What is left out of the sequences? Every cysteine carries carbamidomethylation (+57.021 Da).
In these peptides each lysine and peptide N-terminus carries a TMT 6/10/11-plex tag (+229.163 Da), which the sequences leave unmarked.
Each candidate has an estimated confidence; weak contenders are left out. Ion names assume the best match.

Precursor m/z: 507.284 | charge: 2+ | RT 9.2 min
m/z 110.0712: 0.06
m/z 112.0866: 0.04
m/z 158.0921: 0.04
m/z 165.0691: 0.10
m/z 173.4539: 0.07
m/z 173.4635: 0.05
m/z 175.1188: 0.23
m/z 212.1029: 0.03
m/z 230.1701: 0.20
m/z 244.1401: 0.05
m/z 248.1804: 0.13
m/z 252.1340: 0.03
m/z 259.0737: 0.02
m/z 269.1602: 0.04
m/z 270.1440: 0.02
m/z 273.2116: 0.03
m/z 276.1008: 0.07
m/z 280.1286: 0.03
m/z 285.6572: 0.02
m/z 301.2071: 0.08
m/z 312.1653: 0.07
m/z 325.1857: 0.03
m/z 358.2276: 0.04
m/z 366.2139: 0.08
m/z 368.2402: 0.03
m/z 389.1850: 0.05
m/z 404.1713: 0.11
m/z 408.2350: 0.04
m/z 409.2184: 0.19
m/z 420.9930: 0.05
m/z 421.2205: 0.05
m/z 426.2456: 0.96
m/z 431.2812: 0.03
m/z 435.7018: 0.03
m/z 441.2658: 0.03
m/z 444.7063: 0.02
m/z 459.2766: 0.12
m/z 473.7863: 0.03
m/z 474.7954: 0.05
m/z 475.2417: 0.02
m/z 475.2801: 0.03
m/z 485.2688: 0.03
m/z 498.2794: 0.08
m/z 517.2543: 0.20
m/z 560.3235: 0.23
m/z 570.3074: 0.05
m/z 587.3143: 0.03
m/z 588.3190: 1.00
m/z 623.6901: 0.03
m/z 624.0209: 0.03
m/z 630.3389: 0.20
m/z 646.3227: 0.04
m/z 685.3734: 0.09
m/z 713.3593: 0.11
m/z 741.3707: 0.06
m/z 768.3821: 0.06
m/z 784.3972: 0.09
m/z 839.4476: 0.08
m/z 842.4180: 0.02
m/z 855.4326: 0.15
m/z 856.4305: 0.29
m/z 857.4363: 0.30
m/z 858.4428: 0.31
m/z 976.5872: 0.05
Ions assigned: y1+ +R at 175.1188, y4+ +PPG at 426.2456, y7+ +GTE at 713.3593, b1+ +A at 301.2071, b2+ +G at 358.2276, b3+ +T at 459.2766, b4+ +E at 588.3190, b5+ +P at 685.3734, b7+ +PG at 839.4476, y1-NH3+ at 158.0921, y3-NH3+ at 312.1653, y4-H2O+ at 408.2350, y4-NH3+ at 409.2184, b3-H2O+ at 441.2658, b4-H2O+ at 570.3074, a1+ at 273.2116, a3+ at 431.2812, a4+ at 560.3235, p-H2O++ at 498.2794, int PPG at 252.1340, R-NH3 immonium at 112.0866, intact tag at 230.1701
What it could be:
#1 AGTEPPGR [98%]
Calculated mass: 1012.5504 Da; Cleavages seen: 6 of 7; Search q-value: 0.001; Precursor neutral mass: 1012.553 Da

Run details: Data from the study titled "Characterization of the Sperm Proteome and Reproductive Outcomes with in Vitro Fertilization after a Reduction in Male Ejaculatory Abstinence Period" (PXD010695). The sample under study is from Homo sapiens. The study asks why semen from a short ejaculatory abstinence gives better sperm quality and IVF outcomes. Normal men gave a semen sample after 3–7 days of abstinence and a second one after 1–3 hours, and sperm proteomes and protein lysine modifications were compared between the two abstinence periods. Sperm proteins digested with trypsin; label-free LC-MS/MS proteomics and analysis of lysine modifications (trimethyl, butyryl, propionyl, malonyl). Recorded for this sample: material: sperm from semen; clinical group: normal. Proteolysis: trypsin. Recorded with HCD fragmentation (instrument: Orbitrap Fusion).